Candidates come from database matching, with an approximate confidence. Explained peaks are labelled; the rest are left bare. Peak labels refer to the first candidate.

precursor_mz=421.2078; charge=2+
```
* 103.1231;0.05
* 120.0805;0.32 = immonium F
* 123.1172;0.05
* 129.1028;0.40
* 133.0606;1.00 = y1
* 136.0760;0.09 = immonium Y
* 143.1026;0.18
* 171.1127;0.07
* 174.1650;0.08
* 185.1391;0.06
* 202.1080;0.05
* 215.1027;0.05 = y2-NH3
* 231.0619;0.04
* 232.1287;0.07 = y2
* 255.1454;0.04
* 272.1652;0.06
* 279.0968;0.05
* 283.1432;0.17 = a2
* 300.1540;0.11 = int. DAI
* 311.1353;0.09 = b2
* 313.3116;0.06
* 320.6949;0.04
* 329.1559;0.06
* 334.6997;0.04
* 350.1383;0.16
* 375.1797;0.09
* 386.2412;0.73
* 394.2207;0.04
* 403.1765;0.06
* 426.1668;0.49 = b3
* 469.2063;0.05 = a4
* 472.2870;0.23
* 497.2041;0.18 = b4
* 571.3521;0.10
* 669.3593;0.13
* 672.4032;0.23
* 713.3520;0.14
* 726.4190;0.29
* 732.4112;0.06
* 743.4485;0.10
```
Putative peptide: FYDAIVN
Match confidence: very likely, 95%
Calculated mass: 840.4018 Da; Bonds covered: 5 of 6; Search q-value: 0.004; Neutral mass: 840.401 Da

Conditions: Proteolysis: trypsin.